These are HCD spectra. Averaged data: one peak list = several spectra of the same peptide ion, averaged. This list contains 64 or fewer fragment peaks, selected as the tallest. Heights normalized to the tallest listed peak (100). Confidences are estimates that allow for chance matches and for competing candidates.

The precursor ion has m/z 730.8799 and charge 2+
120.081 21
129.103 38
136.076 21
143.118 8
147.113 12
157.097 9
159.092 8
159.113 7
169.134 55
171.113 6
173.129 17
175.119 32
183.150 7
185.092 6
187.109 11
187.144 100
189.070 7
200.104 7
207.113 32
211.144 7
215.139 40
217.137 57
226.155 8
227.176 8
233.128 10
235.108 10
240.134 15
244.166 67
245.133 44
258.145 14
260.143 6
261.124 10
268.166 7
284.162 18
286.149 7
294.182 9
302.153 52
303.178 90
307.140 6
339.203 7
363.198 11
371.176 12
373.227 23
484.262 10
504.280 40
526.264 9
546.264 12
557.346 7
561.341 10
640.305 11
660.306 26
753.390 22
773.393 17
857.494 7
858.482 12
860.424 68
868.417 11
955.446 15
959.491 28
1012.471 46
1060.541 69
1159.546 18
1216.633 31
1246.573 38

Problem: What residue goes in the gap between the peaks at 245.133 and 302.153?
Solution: Gap of 57.020 observed, consistent with residue mass 57.021 for glycine (G).

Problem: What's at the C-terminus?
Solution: The residue is arginine (R).

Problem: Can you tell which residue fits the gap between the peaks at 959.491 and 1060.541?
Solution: The step is 101.050; threonine (T) has residue mass 101.048 and matches it.

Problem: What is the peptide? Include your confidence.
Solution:
  LMGVTVSINGADQR - 0.99

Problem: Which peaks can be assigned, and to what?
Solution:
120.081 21 ?
129.103 38 ?
136.076 21 ?
143.118 8 ?
147.113 12 ?
157.097 9 ?
159.092 8 ?
159.113 7 ?
169.134 55 ?
171.113 6 ?
173.129 17 ?
175.119 32 y1+
183.150 7 ?
185.092 6 ?
187.109 11 ?
187.144 100 ?
189.070 7 ?
200.104 7 ?
207.113 32 ?
211.144 7 ?
215.139 40 ?
217.137 57 a2+
226.155 8 ?
227.176 8 ?
233.128 10 ?
235.108 10 ?
240.134 15 internal GVT-H2O
244.166 67 ?
245.133 44 b2+
258.145 14 internal GVT
260.143 6 ?
261.124 10 ?
268.166 7 ?
284.162 18 ?
286.149 7 y2-NH3+
294.182 9 ?
302.153 52 b3+
303.178 90 y2+
307.140 6 ?
339.203 7 ?
363.198 11 ?
371.176 12 ?
373.227 23 ?
484.262 10 b5-H2O+
504.280 40 ?
526.264 9 ?
546.264 12 y5+
557.346 7 ?
561.341 10 ?
640.305 11 ?
660.306 26 y6+
753.390 22 ?
773.393 17 y7+
857.494 7 ?
858.482 12 ?
860.424 68 y8+
868.417 11 ?
955.446 15 ?
959.491 28 y9+
1012.471 46 ?
1060.541 69 y10+
1159.546 18 ?
1216.633 31 y12+
1246.573 38 ?

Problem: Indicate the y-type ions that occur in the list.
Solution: y1, y2, y5, y6, y7, y8, y9, y10 and y12.